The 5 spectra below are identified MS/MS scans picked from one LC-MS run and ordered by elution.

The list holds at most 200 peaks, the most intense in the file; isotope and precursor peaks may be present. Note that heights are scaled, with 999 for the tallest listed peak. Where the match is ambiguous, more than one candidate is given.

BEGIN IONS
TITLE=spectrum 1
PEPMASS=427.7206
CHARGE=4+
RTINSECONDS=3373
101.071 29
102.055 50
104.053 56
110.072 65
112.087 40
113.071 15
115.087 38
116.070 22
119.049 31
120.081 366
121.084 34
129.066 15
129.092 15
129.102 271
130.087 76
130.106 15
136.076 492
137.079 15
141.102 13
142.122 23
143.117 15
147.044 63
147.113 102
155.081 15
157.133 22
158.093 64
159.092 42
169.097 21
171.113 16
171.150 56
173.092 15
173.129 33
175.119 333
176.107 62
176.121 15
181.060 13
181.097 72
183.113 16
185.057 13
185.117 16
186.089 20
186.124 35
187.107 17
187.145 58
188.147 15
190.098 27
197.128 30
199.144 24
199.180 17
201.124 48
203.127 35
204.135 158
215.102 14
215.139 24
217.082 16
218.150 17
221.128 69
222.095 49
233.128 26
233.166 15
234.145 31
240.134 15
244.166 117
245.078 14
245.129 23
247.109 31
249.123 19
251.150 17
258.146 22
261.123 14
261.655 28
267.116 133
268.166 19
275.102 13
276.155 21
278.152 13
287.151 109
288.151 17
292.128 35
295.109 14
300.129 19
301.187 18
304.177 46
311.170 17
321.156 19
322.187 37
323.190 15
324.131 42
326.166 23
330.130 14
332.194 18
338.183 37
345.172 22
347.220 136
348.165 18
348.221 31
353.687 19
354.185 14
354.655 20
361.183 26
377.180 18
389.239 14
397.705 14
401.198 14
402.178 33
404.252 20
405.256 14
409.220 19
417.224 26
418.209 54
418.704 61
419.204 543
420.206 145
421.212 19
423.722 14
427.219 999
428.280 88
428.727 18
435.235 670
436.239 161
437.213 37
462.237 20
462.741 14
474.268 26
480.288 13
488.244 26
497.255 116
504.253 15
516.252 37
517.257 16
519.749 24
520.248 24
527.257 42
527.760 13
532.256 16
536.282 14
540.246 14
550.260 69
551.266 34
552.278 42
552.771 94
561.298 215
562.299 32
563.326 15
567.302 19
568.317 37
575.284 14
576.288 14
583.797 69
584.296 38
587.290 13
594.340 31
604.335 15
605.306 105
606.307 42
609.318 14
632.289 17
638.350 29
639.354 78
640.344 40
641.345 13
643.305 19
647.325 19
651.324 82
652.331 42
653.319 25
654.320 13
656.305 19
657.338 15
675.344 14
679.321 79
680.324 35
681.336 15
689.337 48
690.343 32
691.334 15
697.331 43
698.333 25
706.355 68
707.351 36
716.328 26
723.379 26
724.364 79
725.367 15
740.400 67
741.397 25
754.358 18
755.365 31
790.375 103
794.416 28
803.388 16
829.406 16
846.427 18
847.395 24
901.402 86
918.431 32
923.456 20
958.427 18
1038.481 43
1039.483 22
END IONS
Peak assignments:
- 101.071: immonium Q
- 102.055: immonium E
- 112.087: immonium R-NH3
- 129.102: y1-H2O
- 130.087: y1-NH3
- 130.106: y1-H2O 13C
- 136.076: immonium Y
- 137.079: immonium Y 13C
- 147.113: y1
- 171.150: a2
- 199.144: b2
- 353.687: y5-NH3^2+
- 354.185: y5-NH3^2+ 13C
- 397.705: y6^2+
- 462.237: y7^2+
- 462.741: y7^2+ 13C
- 519.749: y8^2+
- 520.248: y8^2+ 13C
- 575.284: y9-NH3^2+
- 583.797: y9^2+
- 584.296: y9^2+ 13C
- 594.340: y4
- 640.344: y10^2+
- 689.337: y11-NH3^2+
- 706.355: y5-NH3
- 723.379: y5
- 755.365: y12^2+
- 794.416: y6
- 923.456: y7
- 1038.481: y8
- 1039.483: y8 13C
Proposed sequence: VVDDLKDEAEQYRK
How sure: near certain, 99%
Mods: none
Share of listed intensity explained: 17%
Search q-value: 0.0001
Residues whose order the peaks leave open: Q11-R13
Further peaks fit a co-eluting peptide: ADHLIENTLEK [z=3] - y2 276.155, b3 324.131, y3 389.239, b4 437.213, y5 604.335

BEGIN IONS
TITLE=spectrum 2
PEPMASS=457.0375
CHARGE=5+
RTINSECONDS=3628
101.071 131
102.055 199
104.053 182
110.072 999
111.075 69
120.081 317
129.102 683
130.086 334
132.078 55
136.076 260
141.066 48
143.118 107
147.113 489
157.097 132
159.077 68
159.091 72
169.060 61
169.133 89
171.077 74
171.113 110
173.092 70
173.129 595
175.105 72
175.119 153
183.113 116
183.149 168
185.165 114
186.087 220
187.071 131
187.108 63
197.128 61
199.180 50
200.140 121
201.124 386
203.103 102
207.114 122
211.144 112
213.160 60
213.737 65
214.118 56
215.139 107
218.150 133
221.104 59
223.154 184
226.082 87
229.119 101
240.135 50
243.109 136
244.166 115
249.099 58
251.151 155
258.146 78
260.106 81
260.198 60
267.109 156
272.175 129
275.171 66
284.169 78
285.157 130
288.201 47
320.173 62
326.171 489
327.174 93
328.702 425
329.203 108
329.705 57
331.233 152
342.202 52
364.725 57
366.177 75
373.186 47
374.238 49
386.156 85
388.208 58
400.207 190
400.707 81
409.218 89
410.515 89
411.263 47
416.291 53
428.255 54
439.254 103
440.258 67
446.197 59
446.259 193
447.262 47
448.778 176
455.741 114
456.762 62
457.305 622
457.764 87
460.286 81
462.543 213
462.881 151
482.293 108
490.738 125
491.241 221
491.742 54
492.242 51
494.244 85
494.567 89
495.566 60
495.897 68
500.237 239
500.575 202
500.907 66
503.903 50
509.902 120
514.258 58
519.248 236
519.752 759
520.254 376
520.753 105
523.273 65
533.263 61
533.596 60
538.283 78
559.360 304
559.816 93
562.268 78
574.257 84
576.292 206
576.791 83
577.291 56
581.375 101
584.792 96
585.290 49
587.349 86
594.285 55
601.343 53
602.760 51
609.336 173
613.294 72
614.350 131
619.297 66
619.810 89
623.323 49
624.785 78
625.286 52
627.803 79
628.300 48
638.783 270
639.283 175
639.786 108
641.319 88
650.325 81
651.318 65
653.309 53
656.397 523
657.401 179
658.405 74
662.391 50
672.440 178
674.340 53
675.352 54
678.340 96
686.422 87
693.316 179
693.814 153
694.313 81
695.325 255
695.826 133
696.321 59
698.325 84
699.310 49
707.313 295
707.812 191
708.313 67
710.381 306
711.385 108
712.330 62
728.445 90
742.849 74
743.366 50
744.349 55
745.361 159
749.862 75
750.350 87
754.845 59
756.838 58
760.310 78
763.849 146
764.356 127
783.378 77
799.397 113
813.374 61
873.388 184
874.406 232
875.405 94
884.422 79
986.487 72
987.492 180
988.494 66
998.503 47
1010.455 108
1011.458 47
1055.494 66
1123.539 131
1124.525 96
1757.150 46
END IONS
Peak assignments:
- 102.055: immonium E
- 110.072: immonium H
- 111.075: immonium H 13C
- 129.102: y1-H2O
- 130.086: y1-NH3
- 147.113: y1
- 200.140: y2-H2O
- 201.124: a2
- 218.150: y2
- 229.119: b2
- 326.171: internal PLD
- 327.174: internal PLD 13C
- 328.702: y6^2+
- 329.203: y6^2+ 13C
- 329.705: y6^2+ 13C2
- 331.233: y3
- 342.202: internal LDL
- 366.177: internal EHV
- 388.208: internal LHH
- 428.255: y4-H2O
- 439.254: internal PLDL
- 446.259: y4
- 447.262: y4 13C
- 514.258: b4
- 562.268: b9^2+
- 656.397: y6
- 657.401: y6 13C
- 658.405: y6 13C2
- 695.325: b11^2+
- 695.826: b11^2+ 13C
- 744.349: b6
- 754.845: b12-H2O^2+
- 763.849: b12^2+
- 764.356: b12^2+ 13C
- 813.374: b13^2+
- 873.388: b7
- 986.487: b8
- 1123.539: b9
Proposed sequence: LDRETEELHHEHVPLDLAK
How sure: near certain, 99%
Mods: none
Share of listed intensity explained: 29%
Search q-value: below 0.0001
Residues whose order the peaks leave open: L1-D2, R3-E4, T5-E6, H10-E11, P14-L15
Further peaks fit a co-eluting peptide: VGQVLEADFHQK [z=3] - b2 157.097, y2 275.171, b3 285.157, y6 745.361, y7 874.406, y8 987.492

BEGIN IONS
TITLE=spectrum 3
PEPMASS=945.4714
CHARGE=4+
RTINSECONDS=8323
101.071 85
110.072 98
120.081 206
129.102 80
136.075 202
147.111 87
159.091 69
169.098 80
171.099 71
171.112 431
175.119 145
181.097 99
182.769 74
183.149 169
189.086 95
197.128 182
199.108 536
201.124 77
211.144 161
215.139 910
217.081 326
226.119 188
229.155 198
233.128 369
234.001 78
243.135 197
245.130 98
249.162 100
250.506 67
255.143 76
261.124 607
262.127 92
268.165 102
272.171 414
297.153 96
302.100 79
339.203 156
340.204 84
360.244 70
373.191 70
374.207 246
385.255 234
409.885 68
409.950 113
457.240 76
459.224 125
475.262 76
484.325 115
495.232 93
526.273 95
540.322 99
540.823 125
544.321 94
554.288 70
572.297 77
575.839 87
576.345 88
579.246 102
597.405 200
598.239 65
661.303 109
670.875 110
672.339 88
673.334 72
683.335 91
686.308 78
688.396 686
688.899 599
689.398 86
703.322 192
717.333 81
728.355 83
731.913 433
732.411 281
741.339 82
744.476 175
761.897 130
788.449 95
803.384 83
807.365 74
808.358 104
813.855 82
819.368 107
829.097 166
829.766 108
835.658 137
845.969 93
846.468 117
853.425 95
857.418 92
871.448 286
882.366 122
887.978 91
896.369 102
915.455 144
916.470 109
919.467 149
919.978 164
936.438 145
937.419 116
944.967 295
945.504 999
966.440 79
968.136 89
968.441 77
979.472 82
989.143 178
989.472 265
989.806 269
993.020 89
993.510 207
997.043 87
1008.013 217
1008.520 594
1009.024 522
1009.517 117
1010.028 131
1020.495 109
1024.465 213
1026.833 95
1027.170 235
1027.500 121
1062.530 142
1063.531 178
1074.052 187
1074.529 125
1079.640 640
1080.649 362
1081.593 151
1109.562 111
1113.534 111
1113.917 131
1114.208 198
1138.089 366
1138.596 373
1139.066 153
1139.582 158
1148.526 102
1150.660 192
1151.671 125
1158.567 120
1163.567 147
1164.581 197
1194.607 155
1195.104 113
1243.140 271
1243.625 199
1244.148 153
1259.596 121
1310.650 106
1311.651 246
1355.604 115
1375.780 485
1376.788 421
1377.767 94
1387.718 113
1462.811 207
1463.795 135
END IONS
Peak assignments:
- 101.071: immonium Q
- 110.072: immonium H
- 120.081: immonium F
- 136.075: immonium Y
- 175.119: y1
- 215.139: a2
- 243.135: b2
- 255.143: y2-NH3
- 272.171: y2
- 297.153: internal PQA
- 374.207: internal PYI
- 385.255: y3
- 459.224: internal PTPY
- 484.325: y4
- 540.322: y9^2+
- 540.823: y9^2+ 13C
- 575.839: y10^2+
- 576.345: y10^2+ 13C
- 597.405: y5
- 683.335: b6-H2O
- 688.396: y12^2+
- 688.899: y12^2+ 13C
- 689.398: y12^2+ 13C2
- 731.913: y13^2+
- 732.411: y13^2+ 13C
- 744.476: y6
- 788.449: y14^2+
- 845.969: y15^2+
- 846.468: y15^2+ 13C
- 853.425: y22^3+
- 919.467: y16^2+
- 989.143: y25^3+
- 989.472: y25^3+ 13C
- 989.806: y25^3+ 13C2
- 993.020: y17^2+
- 1026.833: y26^3+
- 1027.170: y26^3+ 13C
- 1027.500: y26^3+ 13C2
- 1079.640: y9
- 1080.649: y9 13C
- 1113.534: y28^3+
- 1150.660: y10
- 1151.671: y10 13C
- 1375.780: y12
- 1376.788: y12 13C
- 1462.811: y13
Proposed sequence: EIPTPYIYEDDKC[Carbamidomethyl]VAFM[Oxidation]DISPQAPTHFLVIPR
How sure: near certain, 99%
Mods: carbamidomethylation on C13 and oxidation on M17
Share of listed intensity explained: 37%
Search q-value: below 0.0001
Residues whose order the peaks leave open: E1-I2, P3-T4, P5-Y6, Y8-D10, D11-A15, P21-Q22, P24-H26

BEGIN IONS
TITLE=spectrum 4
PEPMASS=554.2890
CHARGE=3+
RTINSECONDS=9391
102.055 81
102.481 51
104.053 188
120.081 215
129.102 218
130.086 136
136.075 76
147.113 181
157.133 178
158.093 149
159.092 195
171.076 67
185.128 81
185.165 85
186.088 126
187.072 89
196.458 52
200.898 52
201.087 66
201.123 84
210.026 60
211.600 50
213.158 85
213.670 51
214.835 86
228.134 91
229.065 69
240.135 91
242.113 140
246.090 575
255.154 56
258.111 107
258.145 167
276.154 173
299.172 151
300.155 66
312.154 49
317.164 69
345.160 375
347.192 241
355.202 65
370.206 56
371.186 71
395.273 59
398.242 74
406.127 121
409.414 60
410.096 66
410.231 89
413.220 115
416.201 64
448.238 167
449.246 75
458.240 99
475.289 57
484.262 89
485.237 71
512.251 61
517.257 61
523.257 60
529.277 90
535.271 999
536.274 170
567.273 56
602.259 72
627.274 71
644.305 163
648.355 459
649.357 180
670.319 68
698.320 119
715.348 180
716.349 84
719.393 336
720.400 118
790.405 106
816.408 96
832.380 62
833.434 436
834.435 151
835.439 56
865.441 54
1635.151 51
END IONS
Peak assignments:
- 102.055: immonium E
- 104.053: immonium M
- 129.102: y1-H2O
- 130.086: y1-NH3
- 147.113: y1
- 157.133: internal LA-CO
- 158.093: internal NA-CO
- 185.128: internal LA
- 185.165: internal VL-CO
- 186.088: internal NA
- 187.072: internal AD
- 201.087: internal AE
- 201.123: internal IS
- 213.158: internal VL
- 228.134: internal LN
- 229.065: b2-NH3
- 246.090: b2
- 258.145: y2-H2O
- 276.154: y2
- 299.172: internal ALN
- 300.155: internal LAD
- 317.164: a3
- 345.160: b3
- 347.192: y3
- 370.206: internal ALNA
- 398.242: internal NVLA
- 448.238: y4
- 449.246: y4 13C
- 458.240: b4
- 512.251: b5-NH3
- 517.257: y5-H2O
- 529.277: b5
- 535.271: y5
- 536.274: y5 13C
- 627.274: b6-NH3
- 644.305: b6
- 648.355: y6
- 649.357: y6 13C
- 698.320: b7-NH3
- 715.348: b7
- 716.349: b7 13C
- 719.393: y7
- 720.400: y7 13C
- 816.408: y8-NH3
- 833.434: y8
- 834.435: y8 13C
- 835.439: y8 13C2
Proposed sequence: MNVLADALNAISTAEK
How sure: near certain, 99%
Mods: none
Share of listed intensity explained: 74%
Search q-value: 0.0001
Residues whose order the peaks leave open: M1-N2

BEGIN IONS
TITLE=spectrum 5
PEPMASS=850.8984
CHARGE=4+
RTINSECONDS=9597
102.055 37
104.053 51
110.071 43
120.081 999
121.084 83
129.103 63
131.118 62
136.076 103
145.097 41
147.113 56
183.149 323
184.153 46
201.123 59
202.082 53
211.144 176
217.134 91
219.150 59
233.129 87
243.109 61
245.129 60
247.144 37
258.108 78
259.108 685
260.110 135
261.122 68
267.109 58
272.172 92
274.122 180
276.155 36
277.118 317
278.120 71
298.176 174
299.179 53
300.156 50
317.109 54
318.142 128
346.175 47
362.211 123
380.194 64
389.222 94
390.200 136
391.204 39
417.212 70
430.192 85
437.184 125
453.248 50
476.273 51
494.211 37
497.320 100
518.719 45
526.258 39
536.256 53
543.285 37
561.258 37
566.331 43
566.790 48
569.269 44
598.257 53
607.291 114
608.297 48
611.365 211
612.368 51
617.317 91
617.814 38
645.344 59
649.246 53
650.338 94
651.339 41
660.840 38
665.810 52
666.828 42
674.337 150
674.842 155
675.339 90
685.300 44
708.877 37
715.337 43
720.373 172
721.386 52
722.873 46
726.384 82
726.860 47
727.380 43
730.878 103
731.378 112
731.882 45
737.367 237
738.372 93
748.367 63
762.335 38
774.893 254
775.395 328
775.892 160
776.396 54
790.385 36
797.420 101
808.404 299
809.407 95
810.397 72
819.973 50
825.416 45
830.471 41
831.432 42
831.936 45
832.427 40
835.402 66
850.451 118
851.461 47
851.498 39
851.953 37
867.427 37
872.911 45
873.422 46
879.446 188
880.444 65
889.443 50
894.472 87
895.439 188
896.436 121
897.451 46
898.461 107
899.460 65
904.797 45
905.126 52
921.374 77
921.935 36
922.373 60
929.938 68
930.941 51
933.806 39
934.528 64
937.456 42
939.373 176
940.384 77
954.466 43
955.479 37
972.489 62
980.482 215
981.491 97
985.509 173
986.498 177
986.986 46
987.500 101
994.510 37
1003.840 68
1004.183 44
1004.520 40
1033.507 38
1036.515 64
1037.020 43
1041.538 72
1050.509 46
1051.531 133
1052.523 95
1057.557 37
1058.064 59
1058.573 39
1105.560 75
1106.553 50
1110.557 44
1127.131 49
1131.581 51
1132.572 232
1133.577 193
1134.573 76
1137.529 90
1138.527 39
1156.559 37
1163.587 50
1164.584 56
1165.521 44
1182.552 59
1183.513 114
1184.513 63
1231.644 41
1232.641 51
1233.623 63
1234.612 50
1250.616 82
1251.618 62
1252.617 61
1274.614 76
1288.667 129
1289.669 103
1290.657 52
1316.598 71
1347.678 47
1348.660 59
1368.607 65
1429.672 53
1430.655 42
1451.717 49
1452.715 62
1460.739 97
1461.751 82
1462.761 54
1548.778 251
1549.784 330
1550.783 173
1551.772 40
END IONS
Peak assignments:
- 102.055: a1
- 104.053: immonium M
- 110.071: immonium H
- 120.081: immonium F
- 121.084: immonium F 13C
- 129.103: y1-H2O
- 147.113: y1
- 267.109: b2
- 380.194: b3
- 389.222: y3-H2O
- 390.200: y3-NH3
- 391.204: y3-NH3 13C
- 518.719: b9^2+
- 715.337: y11^2+
- 797.420: y6
- 830.471: y7-CH4SO
- 872.911: y14^2+
- 894.472: y7
- 921.374: b8-H2O
- 922.373: b8-H2O 13C
- 929.938: y15^2+
- 939.373: b8
- 940.384: b8 13C
- 986.498: y16^2+
- 1041.538: y8
- 1156.559: y9
- 1183.513: b10
- 1184.513: b10 13C
- 1316.598: y10
- 1429.672: y11
Proposed sequence: EHLTNDNDPFFVLNSDIIC[Carbamidomethyl]DFPFKDM[Oxidation]IK
How sure: very likely, 90%
Mods: carbamidomethylation on C19 and oxidation on M26
Share of listed intensity explained: 17%
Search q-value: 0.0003
Residues whose order the peaks leave open: E1-H2, T4-D8, F11-V12, S15-I17, F23-I27
Further peaks fit a co-eluting peptide: LC[Carbamidomethyl]YVALDFEQEMATAASSSSLEK [z=3] - b2 274.122, y2 276.155, b3 437.184, y4 476.273, b4 536.256, b5 607.291, y6 650.338, b6 720.373, y7 737.367, y8 808.404, b7 835.402, y9 879.446, y10 980.482, y11 1051.531, b11 1368.607

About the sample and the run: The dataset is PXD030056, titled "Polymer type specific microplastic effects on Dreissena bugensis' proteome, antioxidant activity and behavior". Organism: Dreissena rostriformis bugensis. The sample: material: digestive gland. Protein cleavage by trypsin. Acquired on Q Exactive HF-X.